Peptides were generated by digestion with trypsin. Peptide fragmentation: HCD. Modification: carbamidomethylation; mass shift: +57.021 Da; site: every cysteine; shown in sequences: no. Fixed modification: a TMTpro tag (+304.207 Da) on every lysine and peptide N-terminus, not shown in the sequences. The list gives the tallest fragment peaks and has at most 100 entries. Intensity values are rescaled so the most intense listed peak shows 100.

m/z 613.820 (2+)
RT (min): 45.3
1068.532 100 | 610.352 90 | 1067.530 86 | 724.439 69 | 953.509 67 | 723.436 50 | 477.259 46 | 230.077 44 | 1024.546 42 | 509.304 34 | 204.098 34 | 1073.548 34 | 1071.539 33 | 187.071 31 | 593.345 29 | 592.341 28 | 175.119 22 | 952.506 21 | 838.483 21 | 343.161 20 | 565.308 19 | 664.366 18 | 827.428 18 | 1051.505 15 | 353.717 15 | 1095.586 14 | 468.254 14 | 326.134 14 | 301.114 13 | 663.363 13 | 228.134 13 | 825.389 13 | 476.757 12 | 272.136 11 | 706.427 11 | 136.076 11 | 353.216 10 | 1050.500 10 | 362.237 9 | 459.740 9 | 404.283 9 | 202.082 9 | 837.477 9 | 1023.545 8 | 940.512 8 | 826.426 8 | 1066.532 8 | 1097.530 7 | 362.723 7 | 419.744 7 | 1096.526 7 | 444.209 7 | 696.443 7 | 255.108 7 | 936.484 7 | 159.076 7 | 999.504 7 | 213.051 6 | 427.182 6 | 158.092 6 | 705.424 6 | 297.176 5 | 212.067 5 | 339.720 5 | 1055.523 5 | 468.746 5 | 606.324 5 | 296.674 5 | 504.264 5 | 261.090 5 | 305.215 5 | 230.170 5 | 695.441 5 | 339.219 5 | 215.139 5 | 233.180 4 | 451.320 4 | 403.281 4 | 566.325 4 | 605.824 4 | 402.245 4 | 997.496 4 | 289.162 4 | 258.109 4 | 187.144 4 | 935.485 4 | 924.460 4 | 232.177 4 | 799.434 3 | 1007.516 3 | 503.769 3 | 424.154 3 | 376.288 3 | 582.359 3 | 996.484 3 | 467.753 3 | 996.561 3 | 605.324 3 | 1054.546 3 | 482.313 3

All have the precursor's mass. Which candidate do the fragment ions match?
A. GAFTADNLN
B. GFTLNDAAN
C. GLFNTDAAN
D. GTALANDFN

B, sequence GFTLNDAAN.

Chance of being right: 0.99
Peaks accounted for: 204.098 y_2, 362.237 b_1, 509.304 b_2, 610.352 b_3, 723.436 b_4, 837.477 b_5, 952.506 b_6, 1023.545 b_7, 187.071 y_2-NH3, 258.109 y_3-NH3, 592.341 b_3-H2O, 705.424 b_4-H2O, 935.485 b_6-NH3, 582.359 a_3, 695.441 a_4, 301.114 internal NDA, 343.161 internal LND, 444.209 internal TLND, 305.215 tag ion